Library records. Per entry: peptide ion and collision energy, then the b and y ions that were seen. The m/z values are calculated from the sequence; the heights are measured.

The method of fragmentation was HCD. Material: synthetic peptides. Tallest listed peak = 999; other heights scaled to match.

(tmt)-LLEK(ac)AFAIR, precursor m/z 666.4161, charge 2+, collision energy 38
175.119	999	y1
288.203	80	y2
343.254	669	b1
359.240	70	y3
378.247	260	b4^2
413.765	120	b5^2
456.338	230	b2
506.309	70	y4
577.346	90	y5
585.381	270	b3
747.451	220	y6
755.486	240	b4
826.524	410	b5
876.494	120	y7
973.592	110	b6
989.578	130	y8
1044.629	110	b7

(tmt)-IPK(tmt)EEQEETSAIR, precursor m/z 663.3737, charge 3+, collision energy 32
175.119	170	y1
343.254	320	b1
399.286	30	b3^2
446.272	10	y4
463.807	60	b4^2
528.329	120	b5^2
547.320	70	y5
592.358	70	b6^2
656.879	90	b7^2
676.362	50	y6
721.401	120	b8^2
771.924	50	b9^2
774.907	20	y11^2
805.405	30	y7
815.440	120	b10^2
823.433	999	y12^2
850.959	200	b11^2
907.501	100	b12^2
933.464	50	y8
1062.506	30	y9
1191.549	20	y10

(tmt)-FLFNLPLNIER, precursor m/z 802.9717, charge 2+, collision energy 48
175.119	759	y1
304.162	100	y2
377.239	999	b1
417.246	80	y3
490.323	689	b2
531.289	60	y4
637.391	500	b3
644.373	30	y5
741.425	230	y6
751.434	939	b4
854.509	60	y7
864.518	220	b5
1115.621	70	y9

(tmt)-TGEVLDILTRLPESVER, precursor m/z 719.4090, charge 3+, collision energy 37
175.119	350	y1
304.162	20	y2
331.218	60	b1
358.682	30	y6^2
388.239	20	b2
403.230	10	y3
490.262	140	y4
493.275	10	y8^2
517.282	130	b3
543.799	20	y9^2
600.341	20	y10^2
616.350	140	b4
619.305	10	y5
656.883	999	y11^2
664.393	100	b10^2
714.396	30	y12^2
716.357	240	y6
720.935	40	b11^2
729.434	60	b5
770.938	20	y13^2
820.473	60	y14^2
829.441	100	y7
833.982	90	b13^2
844.461	490	b6
877.498	70	b14^2
913.505	70	y16^2
927.033	30	b15^2
957.545	60	b7
991.554	110	b16^2

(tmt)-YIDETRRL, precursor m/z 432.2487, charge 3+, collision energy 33
132.102	290	y1
222.656	20	y3^2
273.180	999	y4^2
288.203	70	y2
337.701	979	y5^2
393.234	440	b1
395.214	390	y6^2
451.756	70	y7^2
504.272	60	b6^2
506.318	180	b2
621.345	899	b3
750.387	280	b4

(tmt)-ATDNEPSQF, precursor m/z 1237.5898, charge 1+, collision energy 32
294.145	20	y2
301.207	120	b1
381.177	10	y3
402.255	90	b2
478.230	110	y4
517.282	569	b3
631.325	320	b4
760.367	999	b5
857.420	80	b6
937.390	10	y8
944.452	100	b7
1072.511	160	b8

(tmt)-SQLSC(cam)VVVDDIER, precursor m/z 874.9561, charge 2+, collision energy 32
175.119	719	y1
304.162	70	y2
317.202	300	b1
417.246	969	y3
445.261	450	b2
532.273	999	y4
558.345	380	b3
645.377	200	b4
647.299	90	y5
746.368	130	y6
805.408	260	b5
845.436	160	y7
904.476	440	b6
944.505	90	y8
1003.544	390	b7
1102.613	180	b8
1104.535	120	y9
1191.567	310	y10
1217.640	410	b9
1304.651	190	y11
1332.667	450	b10
1432.710	100	y12
1445.751	60	b11
1574.793	150	b12

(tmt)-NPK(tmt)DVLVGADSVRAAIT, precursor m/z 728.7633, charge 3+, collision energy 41
120.066	10	y1
233.150	20	y2
344.213	320	b1
399.766	30	b3^2
457.279	999	b4^2
506.813	310	b5^2
531.325	20	y5
563.355	280	b6^2
612.889	110	b7^2
630.393	20	y6
641.400	90	b8^2
676.919	40	b9^2
717.425	220	y7
734.432	130	b10^2
777.948	70	b11^2
827.482	30	b12^2
832.452	20	y8
903.489	20	y9
913.551	40	b4
921.038	90	y16^2
960.511	150	y10
1012.619	10	b5
1059.579	90	y11
1125.703	30	b6
1172.663	60	y12
1271.732	80	y13
1386.759	20	y14